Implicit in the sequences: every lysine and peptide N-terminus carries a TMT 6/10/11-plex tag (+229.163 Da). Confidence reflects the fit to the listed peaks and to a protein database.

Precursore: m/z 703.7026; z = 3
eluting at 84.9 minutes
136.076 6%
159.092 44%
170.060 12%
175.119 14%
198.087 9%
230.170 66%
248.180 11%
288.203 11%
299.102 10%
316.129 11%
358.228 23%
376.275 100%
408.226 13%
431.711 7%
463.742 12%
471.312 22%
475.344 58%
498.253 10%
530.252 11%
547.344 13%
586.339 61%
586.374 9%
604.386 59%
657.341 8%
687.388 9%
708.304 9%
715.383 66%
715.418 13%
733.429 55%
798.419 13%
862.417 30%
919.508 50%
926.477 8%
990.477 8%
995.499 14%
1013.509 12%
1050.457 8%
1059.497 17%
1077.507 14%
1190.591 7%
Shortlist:
- QLDEM(ox)QSIWEEVK [99%]
Modifications: oxidation on M5; Elemental formula: C87[13C]8H151N19[15N]2O30S; Precursor mass error: -0.3 ppm; Intensity explained: 81%; Cleavages seen: 12 of 12; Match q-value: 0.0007; From protein: Short stop, isoform H (shot, A1Z9J3); Organism: Drosophila melanogaster; Residues whose order the peaks leave open: none
Peak annotations: y1 (376.275), b4 (715.383), tag ion (230.170), b3 (586.339), y3 (604.386), y2 (475.344), y4 (733.429), y5 (919.508), immonium W (159.092), b5 (862.417), b1 (358.228), b2 (471.312), b7-H2O (1059.497), b7 (1077.507), b5-CH4SO (798.419), y4-H2O (715.418), b7-CH4SO (1013.509), WE internal (316.129), y3-H2O (586.374), a4 (687.388), b6 (990.477), b6-CH4SO (926.477), b8 (1190.591)

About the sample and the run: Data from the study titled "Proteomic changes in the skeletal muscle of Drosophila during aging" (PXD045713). The sample was obtained from Drosophila melanogaster. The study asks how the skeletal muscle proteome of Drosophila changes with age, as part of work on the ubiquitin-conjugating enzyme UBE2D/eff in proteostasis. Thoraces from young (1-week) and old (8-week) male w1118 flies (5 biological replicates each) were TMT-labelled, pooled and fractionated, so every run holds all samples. Recorded for this sample: run type: fraction series; strain: w1118; material: thorax (skeletal muscle), male; mixed conditions: age 1 week and 8 weeks; fraction: 7. Proteolysis: trypsin. The instrument in this experiment was Orbitrap Fusion; ions were fragmented by HCD.